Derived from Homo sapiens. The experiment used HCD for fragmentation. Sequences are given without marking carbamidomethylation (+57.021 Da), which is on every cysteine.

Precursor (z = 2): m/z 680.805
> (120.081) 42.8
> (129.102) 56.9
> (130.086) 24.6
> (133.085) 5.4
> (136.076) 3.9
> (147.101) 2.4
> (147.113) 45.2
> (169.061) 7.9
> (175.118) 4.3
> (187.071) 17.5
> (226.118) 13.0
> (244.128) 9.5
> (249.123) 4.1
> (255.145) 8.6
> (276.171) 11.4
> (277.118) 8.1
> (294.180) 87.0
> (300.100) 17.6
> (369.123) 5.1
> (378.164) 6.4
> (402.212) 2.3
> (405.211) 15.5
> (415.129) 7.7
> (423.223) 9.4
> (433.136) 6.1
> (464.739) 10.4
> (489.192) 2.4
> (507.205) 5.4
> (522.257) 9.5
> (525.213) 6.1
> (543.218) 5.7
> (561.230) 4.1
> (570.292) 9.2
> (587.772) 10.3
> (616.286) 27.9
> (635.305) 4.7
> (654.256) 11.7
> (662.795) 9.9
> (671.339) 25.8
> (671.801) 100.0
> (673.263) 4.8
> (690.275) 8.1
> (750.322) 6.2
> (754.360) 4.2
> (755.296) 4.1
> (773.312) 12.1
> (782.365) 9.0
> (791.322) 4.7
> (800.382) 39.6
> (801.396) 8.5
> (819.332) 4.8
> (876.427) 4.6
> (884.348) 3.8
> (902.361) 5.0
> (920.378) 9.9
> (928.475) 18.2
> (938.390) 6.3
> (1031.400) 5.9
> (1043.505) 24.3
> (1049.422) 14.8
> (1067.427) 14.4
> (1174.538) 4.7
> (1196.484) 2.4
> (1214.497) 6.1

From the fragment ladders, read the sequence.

Since the precursor at m/z 680.805 has charge 2+, its neutral mass is 1359.595 Da.

y series, read from the C-terminus, beginning at water plus a proton (19.018):
y1 147.113: +128.095 = K
y2 294.180: +147.067 = F
y3 423.223: +129.043 = E
y4 570.292: +147.069 = F
y5 671.339: +101.047 = T
y6 800.382: +129.043 = E
y7 928.475: +128.093 = K
y8 1043.505: +115.030 = D
y9 1174.538: +131.033 = M
Delta (MH+ - last y): 186.06 = a gap that fits W, or A + D, or E + G (order open)

b ladder (N-terminus first), start = proton (1.007):
b(n) 187.071: +186.064 = a gap that fits W, or A + D, or E + G (order open)
b(n) 433.136: +246.065 = a gap that fits D + M (order open)
b(n) 561.230: +128.094 = K
b(n) 690.275: +129.045 = E
b(n) 791.322: +101.047 = T
b(n) 938.390: +147.068 = F
b(n) 1067.427: +129.037 = E
b(n) 1214.497: +147.070 = F
Interval from the last b ion to the full peptide (MH+ less H2O): 128.10 = K

Sequence with mass gaps: [gap 186.064]MDKETFEFK.

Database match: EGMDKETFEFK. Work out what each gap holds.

186.064 = EG (calculated 186.064)
The whole peptide comes to 1359.602 Da, against 1359.595 measured.

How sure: 99%
Annotated peaks:
ion	m/z
immonium F	120.081
y(1)-H2O	129.102
y(1)-NH3	130.086
y(1)	147.113
b(2)-H2O	169.061
b(2)	187.071
int DK	244.128
int TF	249.123
y(2)-H2O	276.171
int FE	277.118
y(2)	294.180
b(3)-H2O	300.100
int ETF	378.164
y(3)-H2O	405.211
b(4)-H2O	415.129
y(3)	423.223
b(4)	433.136
y(7)++	464.739
int ETFE	507.205
y(8)++	522.257
b(9)-H2O++	525.213
b(5)-H2O	543.218
b(5)	561.230
y(4)	570.292
y(9)++	587.772
y(10)++	616.286
y(5)	671.339
precursor-H2O++	671.801
b(6)	690.275
b(7)-H2O	773.312
y(6)-H2O	782.365
b(7)	791.322
y(6)	800.382
b(8)-H2O	920.378
y(7)	928.475
b(8)	938.390
y(8)	1043.505
b(9)-H2O	1049.422
b(9)	1067.427
y(9)	1174.538
b(10)-H2O	1196.484
b(10)	1214.497